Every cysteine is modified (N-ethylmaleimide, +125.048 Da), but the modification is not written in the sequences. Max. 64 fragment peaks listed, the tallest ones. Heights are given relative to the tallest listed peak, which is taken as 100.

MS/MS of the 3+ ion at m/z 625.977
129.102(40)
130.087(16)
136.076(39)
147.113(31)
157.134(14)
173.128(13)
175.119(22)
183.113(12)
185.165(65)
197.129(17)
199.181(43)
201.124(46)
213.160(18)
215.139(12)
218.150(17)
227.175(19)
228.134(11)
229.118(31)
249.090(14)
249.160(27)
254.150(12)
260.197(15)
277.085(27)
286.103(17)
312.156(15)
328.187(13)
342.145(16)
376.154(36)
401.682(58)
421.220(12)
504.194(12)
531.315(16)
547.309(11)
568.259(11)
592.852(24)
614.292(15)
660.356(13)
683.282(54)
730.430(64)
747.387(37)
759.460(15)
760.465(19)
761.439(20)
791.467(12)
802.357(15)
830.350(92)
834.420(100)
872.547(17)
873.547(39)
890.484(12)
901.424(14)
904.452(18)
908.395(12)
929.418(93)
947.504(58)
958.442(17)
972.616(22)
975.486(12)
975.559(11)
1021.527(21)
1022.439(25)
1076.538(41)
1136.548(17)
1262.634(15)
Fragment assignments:
mz,ion
147.113,y1+ +K
218.150,y2+ +A
531.315,y5+ +EAI
660.356,y6+ +E
747.387,y7+ +S
834.420,y8+ +S
947.504,y9+ +I
421.220,b4+
568.259,b5+ +M[Oxidation]
683.282,b6+ +D
342.145,b6++
830.350,b7+ +F
929.418,b8+ +V
129.102,y1-H2O+
130.087,y1-NH3+
201.124,y2-NH3+
802.357,a7+
901.424,a8+
376.154,IM[Oxidation]D internal
Candidates:
1. [Delta:H(2)C(2)]-SGHIM[Oxidation]DFVISSEEAIAK 0.65
Observed mass: 1874.909 Da

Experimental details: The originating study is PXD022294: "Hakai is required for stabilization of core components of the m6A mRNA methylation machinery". The sample was obtained from Drosophila melanogaster. The sample: strain: S2R+; material: cells; genotype: control knockdown (lacZ dsRNA). Proteins were proteolysed with trypsin. The peptide ions were fragmented by HCD; the mass spectrometer was Q Exactive Plus.